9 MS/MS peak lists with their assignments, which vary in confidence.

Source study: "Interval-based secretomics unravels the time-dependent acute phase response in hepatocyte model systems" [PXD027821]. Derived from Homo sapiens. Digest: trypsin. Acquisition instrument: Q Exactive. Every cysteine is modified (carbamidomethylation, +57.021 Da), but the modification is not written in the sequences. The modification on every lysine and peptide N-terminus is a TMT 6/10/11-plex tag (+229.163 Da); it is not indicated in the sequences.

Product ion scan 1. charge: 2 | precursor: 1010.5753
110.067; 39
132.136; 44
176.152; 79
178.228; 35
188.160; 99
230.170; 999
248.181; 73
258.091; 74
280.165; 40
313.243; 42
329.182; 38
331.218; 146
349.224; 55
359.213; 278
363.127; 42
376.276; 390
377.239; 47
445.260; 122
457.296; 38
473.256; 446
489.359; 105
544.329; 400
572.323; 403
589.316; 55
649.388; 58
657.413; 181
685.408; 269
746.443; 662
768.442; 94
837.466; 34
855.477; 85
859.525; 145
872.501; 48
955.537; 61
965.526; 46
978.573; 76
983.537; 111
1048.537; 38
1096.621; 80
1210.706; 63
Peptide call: ENVIM[Oxidation]SQILPCIK selected as M+1 [0.99]
Fragment assignments:
cleaved tag 230.170
int PC 258.091
int SQI 329.182
a1 331.218
b1 359.213
y1 376.276
a2 445.260
b2 473.256
y2 489.359
a3 544.329
b3 572.323
y3 649.388
a4 657.413
b4 685.408
y4 746.443
b5-CH4SO 768.442
b6-CH4SO 855.477
y5 859.525
b7-CH4SO 983.537
b8-CH4SO 1096.621

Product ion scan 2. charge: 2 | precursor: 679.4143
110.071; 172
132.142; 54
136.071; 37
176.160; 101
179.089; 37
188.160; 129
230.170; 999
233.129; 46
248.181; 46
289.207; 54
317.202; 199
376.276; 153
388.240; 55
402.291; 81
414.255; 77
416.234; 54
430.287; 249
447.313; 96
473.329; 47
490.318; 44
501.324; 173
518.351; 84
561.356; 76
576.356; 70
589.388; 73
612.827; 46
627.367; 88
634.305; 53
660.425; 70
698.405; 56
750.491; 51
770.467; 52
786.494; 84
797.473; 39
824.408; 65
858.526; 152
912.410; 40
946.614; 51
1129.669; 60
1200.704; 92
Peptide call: PSVNAVANK [0.90]
Fragment assignments:
cleaved tag 230.170
y1 376.276
b2 414.255
y2 490.318
y3 561.356
b4 627.367
y4 660.425
b5 698.405
b6 797.473

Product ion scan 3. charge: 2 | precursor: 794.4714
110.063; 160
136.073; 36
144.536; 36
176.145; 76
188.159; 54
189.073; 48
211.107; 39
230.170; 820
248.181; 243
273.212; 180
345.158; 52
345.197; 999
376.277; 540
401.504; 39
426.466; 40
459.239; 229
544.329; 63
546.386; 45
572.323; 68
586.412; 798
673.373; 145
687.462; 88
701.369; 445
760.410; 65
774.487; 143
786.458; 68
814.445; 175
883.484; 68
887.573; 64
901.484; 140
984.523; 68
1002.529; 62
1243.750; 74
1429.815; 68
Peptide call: N[Deamidated]NLELSTPLK [0.99]
Fragment assignments:
cleaved tag 230.170
b1 345.197
y1 376.277
b2 459.239
a3 544.329
b3 572.323
y3 586.412
a4 673.373
y4 687.462
b4 701.369
y5 774.487
a5 786.458
b5 814.445
b6-H2O 883.484
y6 887.573
b6 901.484
b7-H2O 984.523
b7 1002.529
y9 1243.750

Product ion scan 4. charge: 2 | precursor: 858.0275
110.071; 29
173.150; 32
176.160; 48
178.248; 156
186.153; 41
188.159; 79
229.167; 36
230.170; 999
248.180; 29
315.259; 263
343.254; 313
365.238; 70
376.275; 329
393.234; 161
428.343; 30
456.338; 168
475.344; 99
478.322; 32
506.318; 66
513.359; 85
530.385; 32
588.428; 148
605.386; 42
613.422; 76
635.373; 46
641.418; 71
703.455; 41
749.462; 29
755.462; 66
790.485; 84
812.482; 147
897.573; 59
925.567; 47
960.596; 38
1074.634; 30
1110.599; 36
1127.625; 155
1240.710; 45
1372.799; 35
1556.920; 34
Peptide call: ILGQNGISDLVK [0.99]
Fragment assignments:
cleaved tag 230.170
a1 315.259
b1 343.254
y1 376.275
a2 428.343
b2 456.338
y2 475.344
b3 513.359
y3 588.428
a4 613.422
b4 641.418
y4 703.455
b5 755.462
y5 790.485
b6 812.482
a7 897.573
b7 925.567
y7 960.596
y8 1074.634
b9-NH3 1110.599
b9 1127.625
b10 1240.710
y11 1372.799

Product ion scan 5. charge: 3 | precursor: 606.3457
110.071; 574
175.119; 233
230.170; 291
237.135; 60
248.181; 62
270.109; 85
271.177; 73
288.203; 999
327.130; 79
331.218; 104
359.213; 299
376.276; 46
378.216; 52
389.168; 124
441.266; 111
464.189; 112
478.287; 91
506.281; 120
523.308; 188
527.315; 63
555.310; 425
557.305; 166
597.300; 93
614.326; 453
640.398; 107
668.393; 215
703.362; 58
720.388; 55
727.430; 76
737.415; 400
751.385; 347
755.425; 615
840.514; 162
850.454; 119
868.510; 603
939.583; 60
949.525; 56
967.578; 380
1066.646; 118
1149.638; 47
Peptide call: PNNLSLVVHGPGDLR [0.99]
Fragment assignments:
imm(H) 110.071
y1 175.119
cleaved tag 230.170
int VH 237.135
int PGD 270.109
y2-NH3 271.177
y2 288.203
int GPGD 327.130
b2 441.266
a3 527.315
b3 555.310
y5 557.305
y6-NH3 597.300
y6 614.326
a4 640.398
b4 668.393
a5 727.430
b5-H2O 737.415
y7 751.385
b5 755.425
a6 840.514
y8 850.454
b6 868.510
a7 939.583
y9 949.525
b7 967.578
b8 1066.646
y11 1149.638

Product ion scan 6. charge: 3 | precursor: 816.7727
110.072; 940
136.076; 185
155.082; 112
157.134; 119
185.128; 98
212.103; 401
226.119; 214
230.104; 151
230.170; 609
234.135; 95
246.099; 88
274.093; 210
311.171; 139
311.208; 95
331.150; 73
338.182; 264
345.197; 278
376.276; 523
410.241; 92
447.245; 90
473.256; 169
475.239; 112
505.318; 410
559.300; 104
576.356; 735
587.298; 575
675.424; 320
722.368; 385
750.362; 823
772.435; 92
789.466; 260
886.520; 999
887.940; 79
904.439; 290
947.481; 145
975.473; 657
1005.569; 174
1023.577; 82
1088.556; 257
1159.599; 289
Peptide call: DQNYPGAIAIH[Oxidation]HPNVAEK [0.70]
Fragment assignments:
imm(H) 110.072
imm(Y) 136.076
int PG 155.082
int AI-CO 157.134
int AI 185.128
int PN 212.103
int PGA 226.119
cleaved tag 230.170
int PNV 311.171
int AIH[Oxidation] 338.182
b1 345.197
y1 376.276
int PGAIA 410.241
b2 473.256
int AIH[Oxidation]H 475.239
y2 505.318
a3 559.300
y3 576.356
b3 587.298
y4 675.424
a4 722.368
b4 750.362
y5-NH3 772.435
y5 789.466
y6 886.520
b6 904.439
a7 947.481
b7 975.473
y7-H2O 1005.569
y7 1023.577
b8 1088.556
b9 1159.599

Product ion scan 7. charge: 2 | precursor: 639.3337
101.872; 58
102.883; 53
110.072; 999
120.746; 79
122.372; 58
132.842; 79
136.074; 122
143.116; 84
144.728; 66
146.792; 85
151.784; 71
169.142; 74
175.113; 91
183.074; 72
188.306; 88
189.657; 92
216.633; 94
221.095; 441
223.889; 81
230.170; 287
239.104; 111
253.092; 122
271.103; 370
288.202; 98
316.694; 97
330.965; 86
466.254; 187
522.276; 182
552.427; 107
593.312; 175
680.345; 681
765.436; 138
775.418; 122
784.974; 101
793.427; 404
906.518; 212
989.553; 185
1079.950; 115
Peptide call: YEASILTHD [0.99]
Fragment assignments:
imm(H) 110.072
imm(Y) 136.074
cleaved tag 230.170
y2-H2O 253.092
y2 271.103
b2 522.276
b3 593.312
b4 680.345
a5 765.436
b5-H2O 775.418
b5 793.427
b6 906.518
b7-H2O 989.553

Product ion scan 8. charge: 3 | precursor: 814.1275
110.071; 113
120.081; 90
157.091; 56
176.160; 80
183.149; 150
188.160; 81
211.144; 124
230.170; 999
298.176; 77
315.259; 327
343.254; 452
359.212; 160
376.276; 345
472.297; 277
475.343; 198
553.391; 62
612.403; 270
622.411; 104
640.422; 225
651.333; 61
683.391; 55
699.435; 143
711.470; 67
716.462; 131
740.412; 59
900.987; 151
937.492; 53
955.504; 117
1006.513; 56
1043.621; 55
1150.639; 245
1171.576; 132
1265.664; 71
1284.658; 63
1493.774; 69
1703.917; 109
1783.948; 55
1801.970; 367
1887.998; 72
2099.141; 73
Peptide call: EIPNGNTSELIFNAVHVK [0.99]
Fragment assignments:
imm(H) 110.071
imm(F) 120.081
cleaved tag 230.170
b1 359.212
y1 376.276
b2 472.297
y2 475.343
y3 612.403
b4 683.391
y4 711.470
b5 740.412
b7-H2O 937.492
b7 955.504
y7 1043.621
b9 1171.576
b10 1284.658

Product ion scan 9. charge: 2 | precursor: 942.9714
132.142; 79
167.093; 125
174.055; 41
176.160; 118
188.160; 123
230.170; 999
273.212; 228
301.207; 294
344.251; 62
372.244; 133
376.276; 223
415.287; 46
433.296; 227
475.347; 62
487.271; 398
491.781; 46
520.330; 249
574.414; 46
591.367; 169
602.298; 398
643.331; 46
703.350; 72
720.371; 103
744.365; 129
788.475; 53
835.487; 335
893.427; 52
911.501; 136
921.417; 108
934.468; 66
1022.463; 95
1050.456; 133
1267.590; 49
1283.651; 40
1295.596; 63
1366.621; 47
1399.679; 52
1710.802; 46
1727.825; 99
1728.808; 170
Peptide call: AADDTW[Dioxidation]EPFASGK [0.90]
Fragment assignments:
cleaved tag 230.170
a1 273.212
b1 301.207
a2 344.251
b2 372.244
y1 376.276
y2-H2O 415.287
y2 433.296
b3 487.271
y3 520.330
y4 591.367
b4 602.298
b5 703.350
y6 835.487
b6 921.417
p-NH3²⁺ 934.468
a7 1022.463
b7 1050.456
y9 1283.651